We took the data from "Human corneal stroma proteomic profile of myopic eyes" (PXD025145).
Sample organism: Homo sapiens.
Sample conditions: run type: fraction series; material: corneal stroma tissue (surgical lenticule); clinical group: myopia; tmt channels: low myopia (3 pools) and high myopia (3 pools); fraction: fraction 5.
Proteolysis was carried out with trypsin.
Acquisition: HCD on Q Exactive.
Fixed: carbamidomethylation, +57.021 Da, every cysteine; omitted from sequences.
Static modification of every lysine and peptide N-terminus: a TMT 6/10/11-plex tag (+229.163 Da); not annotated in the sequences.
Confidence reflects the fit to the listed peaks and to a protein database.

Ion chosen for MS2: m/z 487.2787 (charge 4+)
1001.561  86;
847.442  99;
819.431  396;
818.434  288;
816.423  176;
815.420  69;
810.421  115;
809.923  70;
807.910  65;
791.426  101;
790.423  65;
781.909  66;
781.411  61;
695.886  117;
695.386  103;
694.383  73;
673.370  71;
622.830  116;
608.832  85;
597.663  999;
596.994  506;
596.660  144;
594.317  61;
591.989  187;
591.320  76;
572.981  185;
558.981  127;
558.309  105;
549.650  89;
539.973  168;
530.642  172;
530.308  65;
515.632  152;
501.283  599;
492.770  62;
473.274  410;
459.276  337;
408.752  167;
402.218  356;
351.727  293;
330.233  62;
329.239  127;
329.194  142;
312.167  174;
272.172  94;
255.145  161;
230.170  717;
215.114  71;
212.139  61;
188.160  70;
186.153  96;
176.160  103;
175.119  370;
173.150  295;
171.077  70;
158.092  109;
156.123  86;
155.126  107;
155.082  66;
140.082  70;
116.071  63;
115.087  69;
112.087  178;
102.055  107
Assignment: no reliable match
Precursor neutral mass: 1945.086 Da